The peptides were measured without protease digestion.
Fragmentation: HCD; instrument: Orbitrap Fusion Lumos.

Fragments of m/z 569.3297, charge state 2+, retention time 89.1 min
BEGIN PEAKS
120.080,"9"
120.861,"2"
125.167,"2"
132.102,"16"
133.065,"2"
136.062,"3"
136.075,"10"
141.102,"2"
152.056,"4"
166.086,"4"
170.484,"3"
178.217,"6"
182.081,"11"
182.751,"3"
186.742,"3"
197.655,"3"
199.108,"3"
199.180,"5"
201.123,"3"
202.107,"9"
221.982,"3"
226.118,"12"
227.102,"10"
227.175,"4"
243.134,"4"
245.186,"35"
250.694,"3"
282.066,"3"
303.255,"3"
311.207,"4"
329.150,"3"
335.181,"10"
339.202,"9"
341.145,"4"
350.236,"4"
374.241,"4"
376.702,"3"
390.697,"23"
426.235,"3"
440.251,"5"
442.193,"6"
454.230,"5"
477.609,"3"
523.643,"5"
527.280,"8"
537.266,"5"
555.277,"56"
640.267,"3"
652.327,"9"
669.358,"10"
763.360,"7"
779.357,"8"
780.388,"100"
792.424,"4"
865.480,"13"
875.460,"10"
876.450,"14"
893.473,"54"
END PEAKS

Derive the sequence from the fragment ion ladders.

Neutral precursor mass: 1136.645 Da, from m/z 569.3297 at charge 2+.

For the b series, read from the N-terminus and start from a proton (1.007):
b2 199.108: +198.101 = a gap (could be P + T, in either order)
b4 442.193: +243.085 = a gap (could be D + Q, or E + N, or G + W, in either order)
b5 555.277: +113.084 = L/I
b6 652.327: +97.050 = P
b7 780.388: +128.061 = Q
b8 893.473: +113.085 = L/I
Step from the final b ion to the whole peptide (MH+ - H2O): 226.17 = perhaps L/I + L/I

What the steps support is <198.101><243.085>LPQL<226.17>; they leave the rest open. Any L could be I.

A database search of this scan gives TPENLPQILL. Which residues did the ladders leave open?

198.101 = TP (calculated 198.100)
243.085 = EN (calculated 243.086)
226.17 = LL (calculated 226.168)
The peptide's calculated mass is 1136.644 Da.

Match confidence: 99%
What each peak is:
- 132.102: y1
- 199.108: b2
- 226.118: PQ internal
- 227.102: PE internal
- 227.175: y2-H2O
- 245.186: y2
- 339.202: LPQ internal
- 341.145: PEN internal
- 442.193: b4
- 454.230: PENL internal
- 527.280: a5
- 537.266: b5-H2O
- 555.277: b5
- 652.327: b6
- 763.360: b7-NH3
- 780.388: b7
- 865.480: a8
- 875.460: b8-H2O
- 876.450: b8-NH3
- 893.473: b8